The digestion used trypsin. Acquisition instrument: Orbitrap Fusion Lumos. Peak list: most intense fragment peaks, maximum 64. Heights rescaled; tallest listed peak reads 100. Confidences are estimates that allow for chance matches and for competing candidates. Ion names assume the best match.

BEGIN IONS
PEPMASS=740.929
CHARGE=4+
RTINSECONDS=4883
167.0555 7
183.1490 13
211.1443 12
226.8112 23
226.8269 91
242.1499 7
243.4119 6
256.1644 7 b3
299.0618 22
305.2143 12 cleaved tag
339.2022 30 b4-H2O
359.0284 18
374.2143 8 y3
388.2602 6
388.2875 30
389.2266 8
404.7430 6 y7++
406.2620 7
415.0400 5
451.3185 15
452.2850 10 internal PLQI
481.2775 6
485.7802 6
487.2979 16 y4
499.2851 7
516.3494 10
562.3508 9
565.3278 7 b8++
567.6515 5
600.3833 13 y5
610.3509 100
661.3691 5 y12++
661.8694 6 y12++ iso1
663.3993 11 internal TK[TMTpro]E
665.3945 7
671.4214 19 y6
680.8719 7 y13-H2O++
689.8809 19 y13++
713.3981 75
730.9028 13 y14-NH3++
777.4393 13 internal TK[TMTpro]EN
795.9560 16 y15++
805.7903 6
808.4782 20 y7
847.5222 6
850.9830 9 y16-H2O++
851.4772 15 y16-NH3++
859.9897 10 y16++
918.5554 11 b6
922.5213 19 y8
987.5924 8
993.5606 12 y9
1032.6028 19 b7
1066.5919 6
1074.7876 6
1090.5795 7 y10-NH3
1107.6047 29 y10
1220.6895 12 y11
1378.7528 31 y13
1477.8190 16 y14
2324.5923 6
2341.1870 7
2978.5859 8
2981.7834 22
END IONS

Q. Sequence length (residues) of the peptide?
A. 25 amino acid residues.

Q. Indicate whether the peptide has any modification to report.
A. Yes, record a TMTpro tag on K5.

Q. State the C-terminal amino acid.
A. Arginine (R)

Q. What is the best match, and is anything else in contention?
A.
1. AALTK[TMTpro]ENPLQIVGTINANHALLAQR: 0.99

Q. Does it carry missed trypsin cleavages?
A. 1 left uncut: after K5.

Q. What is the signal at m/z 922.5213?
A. For m/z 922.5213, the assignment is y8: the last 8 residues (NHALLAQR), charge 1+.